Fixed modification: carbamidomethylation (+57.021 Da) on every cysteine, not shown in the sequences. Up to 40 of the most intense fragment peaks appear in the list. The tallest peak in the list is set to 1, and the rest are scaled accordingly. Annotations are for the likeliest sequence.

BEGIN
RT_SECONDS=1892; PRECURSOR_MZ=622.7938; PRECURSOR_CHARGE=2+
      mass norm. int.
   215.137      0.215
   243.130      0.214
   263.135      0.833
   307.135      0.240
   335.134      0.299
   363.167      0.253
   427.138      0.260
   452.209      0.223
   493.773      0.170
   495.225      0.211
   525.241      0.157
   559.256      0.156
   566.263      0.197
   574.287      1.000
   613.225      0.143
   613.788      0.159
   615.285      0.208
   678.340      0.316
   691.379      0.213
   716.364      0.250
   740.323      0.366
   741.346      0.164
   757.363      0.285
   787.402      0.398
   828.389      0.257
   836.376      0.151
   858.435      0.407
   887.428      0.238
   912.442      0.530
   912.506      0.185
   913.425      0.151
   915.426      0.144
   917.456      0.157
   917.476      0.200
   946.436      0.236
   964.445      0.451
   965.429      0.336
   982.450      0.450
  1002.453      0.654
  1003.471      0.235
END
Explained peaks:
| m/z | ion |
|---|---|
| 263.14 | y2 +PF |
| 615.29 | y5 +HSQ |
| 757.36 | y7 +AA |
| 828.39 | y8 +A |
| 915.43 | y9 +S |
| 1002.45 | y10 +S |
| 243.13 | b2 +EI |
| 559.26 | b6 |
| 982.45 | b10 |
| 740.32 | y7-NH3 |
| 836.38 | b9-H2O |
| 964.45 | b10-H2O |
| 965.43 | b10-NH3 |
| 215.14 | a2 |
| 613.79 | prec-H2O++ |
Ranking:
- EISSAAAHSQPF, 99%
Modified residues: none
Molecular formula: C54H81N15O19
Theoretical neutral mass: 1243.5833 Da
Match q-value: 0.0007
From protein: Gem-associated protein 4 (GEMIN4, P57678)
Residues: 52-63
Measured neutral mass: 1243.573 Da
Peptide ends: one end was not made by the enzyme
Stretches of unproven order: E1-I2, H8-Q10, P11-F12

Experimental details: Origin (species): Homo sapiens. Sample conditions: strain: FreeStyle 293-F; material: cells; treatment: vehicle (DMSO); time: 10 min. The protease used was trypsin.